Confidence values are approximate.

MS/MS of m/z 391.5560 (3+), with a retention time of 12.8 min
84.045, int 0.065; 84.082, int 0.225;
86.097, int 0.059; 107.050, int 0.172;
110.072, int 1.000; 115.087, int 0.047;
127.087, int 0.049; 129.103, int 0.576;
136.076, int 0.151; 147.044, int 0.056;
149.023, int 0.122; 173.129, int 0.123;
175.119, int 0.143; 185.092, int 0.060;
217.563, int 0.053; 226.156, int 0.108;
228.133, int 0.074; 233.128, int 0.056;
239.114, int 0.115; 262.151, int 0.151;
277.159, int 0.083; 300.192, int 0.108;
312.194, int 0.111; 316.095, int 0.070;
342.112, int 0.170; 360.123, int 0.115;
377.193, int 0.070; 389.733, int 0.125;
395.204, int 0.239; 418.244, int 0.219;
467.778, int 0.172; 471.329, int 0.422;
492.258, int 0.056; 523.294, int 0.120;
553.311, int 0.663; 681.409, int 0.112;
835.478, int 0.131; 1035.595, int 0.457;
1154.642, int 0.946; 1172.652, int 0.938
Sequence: HTVGPKYKSR
Assignment confidence: firm, 99%
PTMs: none
Chemical formula: C52H85N17O14
Calculated monoisotopic mass: 1171.6462 Da
Precursor error: -0.0 ppm
Bonds covered: 8 of 9
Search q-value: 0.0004
Protein match: Ganglioside-induced differentiation-associated protein 2 (GDAP2, Q9NXN4)
Protein positions: 127-136
Organism: Homo sapiens
Order not fixed by the main ion series: Y7-K8
Fragment annotation:
ion	m/z
Imm-K-17	84.082
Imm-H	110.072
Imm-Y	136.076
y1	175.119
int. PK	226.156
b2	239.114
y2	262.151
y4(2+)	277.159
b4-18	377.193
y6(2+)	389.733
b4	395.204
y7(2+)	418.244
y8(2+)	467.778
b5	492.258
y4	553.311
y5	681.409
y7	835.478
y9	1035.595
precursor	1172.652

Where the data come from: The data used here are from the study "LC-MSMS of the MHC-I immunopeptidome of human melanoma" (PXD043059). The sample originates from Homo sapiens. No protease step here; the peptides were measured undigested. The data come from orbitrap.